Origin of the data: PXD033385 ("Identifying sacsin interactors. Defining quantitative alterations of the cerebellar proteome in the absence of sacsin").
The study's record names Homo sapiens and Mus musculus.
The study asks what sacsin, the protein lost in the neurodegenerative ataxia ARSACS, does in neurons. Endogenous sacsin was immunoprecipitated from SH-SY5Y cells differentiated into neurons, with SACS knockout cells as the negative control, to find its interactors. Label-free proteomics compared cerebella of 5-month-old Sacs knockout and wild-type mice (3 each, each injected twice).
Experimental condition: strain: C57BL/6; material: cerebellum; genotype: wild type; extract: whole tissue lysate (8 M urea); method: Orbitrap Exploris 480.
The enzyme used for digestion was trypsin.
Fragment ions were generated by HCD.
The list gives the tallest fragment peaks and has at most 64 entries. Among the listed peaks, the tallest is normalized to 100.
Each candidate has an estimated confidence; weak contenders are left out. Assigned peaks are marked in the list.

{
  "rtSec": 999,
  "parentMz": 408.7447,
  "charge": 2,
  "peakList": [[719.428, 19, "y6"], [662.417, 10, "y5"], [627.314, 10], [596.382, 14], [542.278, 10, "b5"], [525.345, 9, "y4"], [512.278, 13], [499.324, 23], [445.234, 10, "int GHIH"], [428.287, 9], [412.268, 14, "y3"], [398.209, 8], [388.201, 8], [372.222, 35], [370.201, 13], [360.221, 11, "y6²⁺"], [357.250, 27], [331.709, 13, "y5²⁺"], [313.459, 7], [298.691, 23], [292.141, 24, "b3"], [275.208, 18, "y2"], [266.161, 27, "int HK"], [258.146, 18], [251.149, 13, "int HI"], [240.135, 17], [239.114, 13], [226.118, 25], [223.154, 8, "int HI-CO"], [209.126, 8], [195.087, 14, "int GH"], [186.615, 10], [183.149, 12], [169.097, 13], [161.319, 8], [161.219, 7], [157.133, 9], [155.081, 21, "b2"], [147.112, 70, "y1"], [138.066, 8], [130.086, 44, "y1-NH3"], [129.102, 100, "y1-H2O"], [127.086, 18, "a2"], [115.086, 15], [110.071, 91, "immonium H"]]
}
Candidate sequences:
- PGHIHKK	0.99
Modifications: none | Molecular formula: C37H61N13O8 | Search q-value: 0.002 | Stretches of unproven order: none